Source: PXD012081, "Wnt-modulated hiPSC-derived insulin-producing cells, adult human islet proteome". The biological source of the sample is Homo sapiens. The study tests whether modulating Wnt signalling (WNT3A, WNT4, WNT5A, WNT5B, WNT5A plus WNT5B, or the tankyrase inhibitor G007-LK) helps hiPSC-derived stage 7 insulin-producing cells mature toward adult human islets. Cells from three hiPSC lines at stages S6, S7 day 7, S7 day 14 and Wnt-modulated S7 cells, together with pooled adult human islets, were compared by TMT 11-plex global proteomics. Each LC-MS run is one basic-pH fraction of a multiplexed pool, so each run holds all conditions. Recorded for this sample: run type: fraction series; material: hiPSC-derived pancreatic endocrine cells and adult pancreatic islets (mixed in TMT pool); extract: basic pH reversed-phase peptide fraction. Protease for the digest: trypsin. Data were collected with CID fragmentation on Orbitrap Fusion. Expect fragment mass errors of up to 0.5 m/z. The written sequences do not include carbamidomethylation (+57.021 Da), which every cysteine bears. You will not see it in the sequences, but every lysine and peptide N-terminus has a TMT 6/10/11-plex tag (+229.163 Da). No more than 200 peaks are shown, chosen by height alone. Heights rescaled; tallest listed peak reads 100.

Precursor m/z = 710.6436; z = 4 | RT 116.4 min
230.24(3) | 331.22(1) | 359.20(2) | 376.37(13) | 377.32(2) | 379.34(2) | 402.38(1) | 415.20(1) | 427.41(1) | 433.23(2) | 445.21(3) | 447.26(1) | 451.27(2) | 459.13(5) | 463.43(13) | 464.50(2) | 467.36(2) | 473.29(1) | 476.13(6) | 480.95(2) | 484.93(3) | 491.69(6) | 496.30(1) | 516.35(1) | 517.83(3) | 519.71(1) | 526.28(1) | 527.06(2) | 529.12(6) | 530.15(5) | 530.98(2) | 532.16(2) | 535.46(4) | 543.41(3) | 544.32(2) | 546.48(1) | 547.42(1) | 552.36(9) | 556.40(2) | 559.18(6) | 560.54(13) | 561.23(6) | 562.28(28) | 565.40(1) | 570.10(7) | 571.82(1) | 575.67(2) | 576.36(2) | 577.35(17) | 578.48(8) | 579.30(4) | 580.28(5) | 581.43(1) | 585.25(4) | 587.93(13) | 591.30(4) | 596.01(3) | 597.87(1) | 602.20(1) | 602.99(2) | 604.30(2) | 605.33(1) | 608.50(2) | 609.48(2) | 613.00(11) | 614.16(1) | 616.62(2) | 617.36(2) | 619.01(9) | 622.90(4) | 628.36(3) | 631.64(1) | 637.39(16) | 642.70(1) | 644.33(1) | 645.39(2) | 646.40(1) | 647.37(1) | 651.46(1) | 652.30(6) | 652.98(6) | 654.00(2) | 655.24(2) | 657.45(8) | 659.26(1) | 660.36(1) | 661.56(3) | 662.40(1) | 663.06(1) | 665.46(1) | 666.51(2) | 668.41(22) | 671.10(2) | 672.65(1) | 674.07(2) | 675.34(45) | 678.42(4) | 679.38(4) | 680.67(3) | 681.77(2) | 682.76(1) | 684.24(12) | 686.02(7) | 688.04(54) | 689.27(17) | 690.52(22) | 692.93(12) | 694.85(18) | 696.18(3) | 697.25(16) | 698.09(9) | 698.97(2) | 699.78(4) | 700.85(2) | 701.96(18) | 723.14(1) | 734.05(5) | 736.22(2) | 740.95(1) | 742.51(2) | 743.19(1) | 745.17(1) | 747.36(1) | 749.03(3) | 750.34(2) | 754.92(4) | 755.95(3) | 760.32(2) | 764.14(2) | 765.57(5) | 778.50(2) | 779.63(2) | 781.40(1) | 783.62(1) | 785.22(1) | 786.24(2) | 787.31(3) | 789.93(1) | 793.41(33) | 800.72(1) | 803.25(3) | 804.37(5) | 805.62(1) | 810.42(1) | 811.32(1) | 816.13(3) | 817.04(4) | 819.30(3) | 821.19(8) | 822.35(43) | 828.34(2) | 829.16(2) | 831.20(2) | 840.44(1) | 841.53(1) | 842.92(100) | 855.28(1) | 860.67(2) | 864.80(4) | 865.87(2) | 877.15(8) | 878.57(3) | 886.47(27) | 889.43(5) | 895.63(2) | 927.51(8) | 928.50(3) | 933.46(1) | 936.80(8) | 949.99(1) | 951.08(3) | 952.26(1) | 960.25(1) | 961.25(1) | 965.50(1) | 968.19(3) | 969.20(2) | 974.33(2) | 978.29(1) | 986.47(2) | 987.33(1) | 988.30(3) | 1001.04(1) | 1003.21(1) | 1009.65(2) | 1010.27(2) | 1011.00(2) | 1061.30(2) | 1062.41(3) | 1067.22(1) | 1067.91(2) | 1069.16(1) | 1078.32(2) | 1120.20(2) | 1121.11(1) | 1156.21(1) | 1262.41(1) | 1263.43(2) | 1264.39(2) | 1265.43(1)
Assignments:
376.37 y1+
463.43 y2+
577.35 y3+
688.04 b8++
793.41 b10++
842.92 b11++
886.47 b12++
560.54 y3-NH3+
377.32 y1+ isotope
464.50 y2+ isotope
578.48 y3+ isotope
Best hit: KFAQEQIAPLVSTM[+15.9949]DENSK (confidence 99%)
Modified residues: oxidation on M14 | Calculated monoisotopic mass: 2838.5406 Da | Precursor mass error: +1.7 ppm | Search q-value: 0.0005 | From protein: Short/branched chain specific acyl-CoA dehydrogenase, mitochondrial (ACADSB, P45954) | Species: Homo sapiens | Precursor neutral mass: 2838.545 Da